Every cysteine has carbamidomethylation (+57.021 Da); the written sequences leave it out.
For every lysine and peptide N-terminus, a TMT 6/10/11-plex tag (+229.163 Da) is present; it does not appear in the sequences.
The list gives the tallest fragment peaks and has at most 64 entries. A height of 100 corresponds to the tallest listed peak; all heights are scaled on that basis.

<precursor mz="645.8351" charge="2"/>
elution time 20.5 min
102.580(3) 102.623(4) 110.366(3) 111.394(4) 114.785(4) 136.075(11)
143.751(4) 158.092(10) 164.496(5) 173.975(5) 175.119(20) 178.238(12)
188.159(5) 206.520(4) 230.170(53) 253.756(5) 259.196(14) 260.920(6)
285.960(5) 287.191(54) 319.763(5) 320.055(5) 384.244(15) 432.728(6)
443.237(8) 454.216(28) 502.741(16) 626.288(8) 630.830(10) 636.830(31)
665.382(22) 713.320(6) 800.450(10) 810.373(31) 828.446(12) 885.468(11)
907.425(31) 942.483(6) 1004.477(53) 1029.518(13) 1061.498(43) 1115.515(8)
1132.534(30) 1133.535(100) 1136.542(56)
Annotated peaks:
* 287.191 = b1
* 230.170 = tag ion
* 1004.477 = y10
* 636.830 = precursor-H2O 2+
* 907.425 = y9
* 810.373 = y8
* 454.216 = y9 2+
* 665.382 = b5
* 175.119 = y1
* 502.741 = y10 2+
* 384.244 = b2
* 259.196 = a1
* 1029.518 = b9
* 828.446 = b6
* 136.075 = immonium Y
* 885.468 = b7
* 800.450 = a6
* 158.092 = y1-NH3
* 626.288 = y6
* 942.483 = b8
* 713.320 = y7
Proposed peptide: GPPPSYGGSSR
Conf.: confident, 99%
Formula: C53[13C]4H88N15[15N]O18 | Monoisotopic mass: 1289.6567 Da | Bonds covered: 10 of 10 | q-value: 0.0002 | Protein's organism: Felis catus | Measured neutral mass: 1289.656 Da | Order taken from the database: none

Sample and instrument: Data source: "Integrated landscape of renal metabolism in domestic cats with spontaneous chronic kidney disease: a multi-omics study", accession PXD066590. The specimen is from Felis catus. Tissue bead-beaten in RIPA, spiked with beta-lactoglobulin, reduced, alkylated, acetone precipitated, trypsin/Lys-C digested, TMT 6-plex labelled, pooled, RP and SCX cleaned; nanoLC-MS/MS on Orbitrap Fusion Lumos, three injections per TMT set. Sample details: material: kidney medulla. Proteins were subjected to digestion with trypsin. Acquisition was done on Orbitrap Fusion Lumos.